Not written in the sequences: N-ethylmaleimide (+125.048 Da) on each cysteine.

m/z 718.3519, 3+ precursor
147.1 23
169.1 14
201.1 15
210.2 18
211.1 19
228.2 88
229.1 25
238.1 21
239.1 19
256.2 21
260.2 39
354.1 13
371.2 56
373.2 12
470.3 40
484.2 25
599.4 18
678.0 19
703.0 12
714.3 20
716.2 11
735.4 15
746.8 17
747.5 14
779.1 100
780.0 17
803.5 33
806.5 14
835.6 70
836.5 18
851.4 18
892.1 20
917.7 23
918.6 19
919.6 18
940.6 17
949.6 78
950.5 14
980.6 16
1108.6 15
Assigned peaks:
* 147.1 = y1
* 228.2 = a2
* 238.1 = b2-18
* 256.2 = b2
* 260.2 = y2
* 354.1 = b3-17
* 371.2 = b3
* 373.2 = y3
* 470.3 = y4
* 484.2 = b4
* 599.4 = y5
* 678.0 = y11^2
* 714.3 = y6
* 735.4 = y12^2
* 779.1 = y13^2
* 835.6 = y14^2
* 851.4 = y7
* 892.1 = y15^2
* 940.6 = y16-18^2
* 949.6 = y16^2
* 980.6 = y8
* 1108.6 = y9
Leading candidate: (ac)-NVDLLSDM(ox)VQEHDEPILK
Certainty: 0.60
Alternatives: nothing close
Observed mass: 2152.034 Da

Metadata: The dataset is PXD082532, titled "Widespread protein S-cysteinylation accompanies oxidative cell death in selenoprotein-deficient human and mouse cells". Species in the dataset: Homo sapiens and Mus musculus. Sample details: extract: in-gel tryptic digest. Proteolytic enzyme: trypsin. Acquisition details: instrument Orbitrap Fusion Lumos, fragmentation HCD. Fragment m/z values are accurate only to about 0.5.